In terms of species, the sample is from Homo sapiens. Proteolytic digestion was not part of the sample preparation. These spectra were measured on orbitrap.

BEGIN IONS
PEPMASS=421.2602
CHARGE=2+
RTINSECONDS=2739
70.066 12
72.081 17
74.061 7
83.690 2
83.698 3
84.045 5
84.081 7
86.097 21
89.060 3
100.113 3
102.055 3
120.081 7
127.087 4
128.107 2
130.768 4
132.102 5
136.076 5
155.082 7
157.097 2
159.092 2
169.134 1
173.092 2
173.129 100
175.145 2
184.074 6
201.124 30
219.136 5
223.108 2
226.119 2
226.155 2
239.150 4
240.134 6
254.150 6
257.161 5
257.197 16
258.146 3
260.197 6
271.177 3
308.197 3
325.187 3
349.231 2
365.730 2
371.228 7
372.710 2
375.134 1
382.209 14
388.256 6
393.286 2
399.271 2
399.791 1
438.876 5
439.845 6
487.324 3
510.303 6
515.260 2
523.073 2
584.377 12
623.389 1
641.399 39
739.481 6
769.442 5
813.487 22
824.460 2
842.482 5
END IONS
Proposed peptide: TVGPVQKL (0.99)
Formula: C38H68N10O11; Calculated monoisotopic mass: 840.5069 Da; Matched intensity: 67%; Cleavages seen: 6 of 7; Protein match: Coatomer subunit beta (COPB1, P53618); Protein positions: 507-514; Taxon: Homo sapiens; Neutral mass: 840.506 Da
Interpreted peaks:
* 70.066 = imm P
* 72.081 = imm V
* 74.061 = a1
* 84.045 = imm Q-NH3
* 84.081 = imm K-NH3
* 86.097 = imm L/I
* 127.087 = int(GP-CO)
* 132.102 = y1
* 155.082 = int(GP)
* 157.097 = int(VG)
* 173.129 = a2
* 201.124 = b2
* 240.134 = b3-H2O
* 254.150 = int(VGP)
* 257.161 = int(QK)
* 258.146 = b3
* 260.197 = y2
* 325.187 = int(PVQ)
* 371.228 = y3-NH3
* 382.209 = int(GPVQ)
* 388.256 = y3
* 487.324 = y4
* 584.377 = y5
* 641.399 = y6